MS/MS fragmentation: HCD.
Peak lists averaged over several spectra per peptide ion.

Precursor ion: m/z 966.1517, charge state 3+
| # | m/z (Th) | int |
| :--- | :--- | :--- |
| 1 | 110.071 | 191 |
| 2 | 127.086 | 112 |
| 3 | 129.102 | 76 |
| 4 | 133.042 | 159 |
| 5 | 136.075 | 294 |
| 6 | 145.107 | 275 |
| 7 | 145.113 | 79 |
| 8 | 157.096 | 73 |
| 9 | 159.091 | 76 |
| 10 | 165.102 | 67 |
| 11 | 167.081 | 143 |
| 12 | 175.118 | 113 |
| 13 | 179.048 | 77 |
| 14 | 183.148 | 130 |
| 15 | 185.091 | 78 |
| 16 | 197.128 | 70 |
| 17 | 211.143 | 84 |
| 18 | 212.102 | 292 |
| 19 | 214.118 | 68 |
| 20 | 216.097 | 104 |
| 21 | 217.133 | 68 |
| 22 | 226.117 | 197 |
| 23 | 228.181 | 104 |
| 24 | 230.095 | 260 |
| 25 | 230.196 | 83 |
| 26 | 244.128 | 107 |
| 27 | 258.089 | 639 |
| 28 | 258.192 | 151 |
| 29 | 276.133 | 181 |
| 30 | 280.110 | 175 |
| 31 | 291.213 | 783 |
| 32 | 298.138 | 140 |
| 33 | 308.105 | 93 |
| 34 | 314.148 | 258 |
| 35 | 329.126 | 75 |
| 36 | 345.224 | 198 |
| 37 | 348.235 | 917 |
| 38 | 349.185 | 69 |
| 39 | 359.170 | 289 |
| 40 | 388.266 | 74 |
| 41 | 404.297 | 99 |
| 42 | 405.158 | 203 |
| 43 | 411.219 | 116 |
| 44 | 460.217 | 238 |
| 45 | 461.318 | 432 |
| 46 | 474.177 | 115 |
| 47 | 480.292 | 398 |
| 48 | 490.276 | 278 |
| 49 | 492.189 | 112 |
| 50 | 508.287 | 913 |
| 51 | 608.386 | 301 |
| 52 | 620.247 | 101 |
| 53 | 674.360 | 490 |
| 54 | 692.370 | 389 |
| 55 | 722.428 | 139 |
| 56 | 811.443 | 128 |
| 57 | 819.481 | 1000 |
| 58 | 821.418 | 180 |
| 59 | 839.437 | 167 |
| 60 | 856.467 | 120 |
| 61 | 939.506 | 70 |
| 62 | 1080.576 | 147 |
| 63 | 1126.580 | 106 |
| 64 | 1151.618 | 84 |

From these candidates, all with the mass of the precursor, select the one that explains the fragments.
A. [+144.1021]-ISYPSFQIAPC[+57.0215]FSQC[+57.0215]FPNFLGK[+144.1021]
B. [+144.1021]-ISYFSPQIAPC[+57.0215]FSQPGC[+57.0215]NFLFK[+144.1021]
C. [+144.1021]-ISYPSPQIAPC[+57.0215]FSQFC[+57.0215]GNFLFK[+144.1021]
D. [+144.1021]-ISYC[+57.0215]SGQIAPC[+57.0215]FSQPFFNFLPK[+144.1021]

Option A, [+144.1021]-ISYPSFQIAPC[+57.0215]FSQC[+57.0215]FPNFLGK[+144.1021]. Counting the matched b and y ions gives 14 for A, 8 for B, 5 for C and 5 for D.

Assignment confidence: 0.99
Labelled peaks:
immonium C(cam): 133.04
immonium Y: 136.08
tag ion: 145.11
internal-PS-28: 157.10
internal-PS-18: 167.08
internal-PS: 185.09
internal-PN: 212.10
internal-SQ: 216.10
internal-PC[+57.0215]-28: 230.10
a1: 230.20
internal-PC[+57.0215]: 258.09
b1: 258.19
internal-FQ: 276.13
internal-C[+57.0215]F-28: 280.11
y1: 291.21
internal-C[+57.0215]F: 308.11
internal-APC[+57.0215]: 329.13
b2: 345.22
y2: 348.24
internal-FPN: 359.17
internal-PC[+57.0215]F: 405.16
internal-PSFQ: 460.22
y3: 461.32
a3: 480.29
b3-18: 490.28
internal-PC[+57.0215]FS: 492.19
b3: 508.29
y4: 608.39
internal-PC[+57.0215]FSQ: 620.25
b5-18: 674.36
b5: 692.37
y5: 722.43
a6: 811.44
y6: 819.48
b6: 839.44
b8: 1080.58
y8: 1126.58
b9: 1151.62